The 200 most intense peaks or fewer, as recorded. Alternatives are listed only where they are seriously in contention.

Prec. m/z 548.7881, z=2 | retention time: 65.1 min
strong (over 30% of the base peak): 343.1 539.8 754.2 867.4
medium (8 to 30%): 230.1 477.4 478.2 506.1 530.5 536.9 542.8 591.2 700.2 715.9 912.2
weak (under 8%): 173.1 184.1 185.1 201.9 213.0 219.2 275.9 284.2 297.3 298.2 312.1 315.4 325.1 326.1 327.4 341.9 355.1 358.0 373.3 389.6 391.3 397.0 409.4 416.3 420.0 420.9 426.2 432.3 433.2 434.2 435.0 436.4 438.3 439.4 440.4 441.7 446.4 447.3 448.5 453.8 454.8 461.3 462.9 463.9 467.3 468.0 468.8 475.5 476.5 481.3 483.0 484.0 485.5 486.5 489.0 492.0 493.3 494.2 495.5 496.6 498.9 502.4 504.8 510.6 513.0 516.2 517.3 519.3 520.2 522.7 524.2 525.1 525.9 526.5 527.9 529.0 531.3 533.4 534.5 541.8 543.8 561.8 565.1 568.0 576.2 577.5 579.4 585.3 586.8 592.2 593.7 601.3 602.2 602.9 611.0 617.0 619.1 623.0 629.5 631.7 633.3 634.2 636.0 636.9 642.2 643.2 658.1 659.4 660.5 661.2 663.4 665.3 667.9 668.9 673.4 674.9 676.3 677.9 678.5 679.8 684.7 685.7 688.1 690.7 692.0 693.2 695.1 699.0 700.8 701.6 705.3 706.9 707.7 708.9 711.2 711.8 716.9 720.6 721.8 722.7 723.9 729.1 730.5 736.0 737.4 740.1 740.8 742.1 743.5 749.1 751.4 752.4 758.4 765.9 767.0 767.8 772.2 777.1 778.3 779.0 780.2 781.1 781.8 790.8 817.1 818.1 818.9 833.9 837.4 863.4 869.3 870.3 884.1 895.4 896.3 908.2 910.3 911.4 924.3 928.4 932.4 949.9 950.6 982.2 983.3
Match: NDIYLSLMK
Estimated probability: 99%
Other candidates: nothing close
Mods: none; Explained intensity: 34%; Backbone bonds with an ion: 4 of 8; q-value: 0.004; Precursor neutral mass: 1095.562 Da; Order not shown by the fragments: N1-D2, S6-K9
Peak labels: 478.2 = y4; 591.2 = y5; 754.2 = y6; 867.4 = y7; 230.1 = b2; 343.1 = b3; 506.1 = b4; 325.1 = b3-H2O; 539.8 = parent-H2O²⁺; 592.2 = y5 isotope

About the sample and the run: The proteins underwent trypsin digestion. Spectra were recorded on Orbitrap Fusion Lumos using CID fragmentation. The fragment scans are low resolution (about ±0.5 m/z).